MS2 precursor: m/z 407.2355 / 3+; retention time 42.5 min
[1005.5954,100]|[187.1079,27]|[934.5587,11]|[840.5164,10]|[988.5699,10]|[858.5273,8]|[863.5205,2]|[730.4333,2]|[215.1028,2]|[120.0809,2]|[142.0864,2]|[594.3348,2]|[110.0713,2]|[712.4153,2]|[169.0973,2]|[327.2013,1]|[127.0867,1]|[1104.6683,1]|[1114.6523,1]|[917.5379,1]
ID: DVAALRGSRKF
How sure: high, 99%
PTMs: none
Elemental formula: C53H90N18O15
Matched intensity: 83%
Peak annotations:
[1005.5954,100] <y9>|[187.1079,27] <a2>|[934.5587,11] <y8>|[840.5164,10] <?>|[988.5699,10] <y9-NH3>|[858.5273,8] <?>|[863.5205,2] <y7>|[730.4333,2] <?>|[215.1028,2] <b2>|[120.0809,2] <Imm-F>|[142.0864,2] <?>|[594.3348,2] <y5>|[110.0713,2] <?>|[712.4153,2] <?>|[169.0973,2] <?>|[327.2013,1] <?>|[127.0867,1] <?>|[1104.6683,1] <y10>|[1114.6523,1] <?>|[917.5379,1] <y8-NH3>

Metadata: Sample: Homo sapiens. Experimental condition: material: primary tumor tissue (colon); clinical group: colorectal adenocarcinoma; extract: HLA class I peptides (W6/32 immunoprecipitation). Data were acquired on peptides that had not been treated with a protease. Analysis was carried out on Orbitrap Ascend.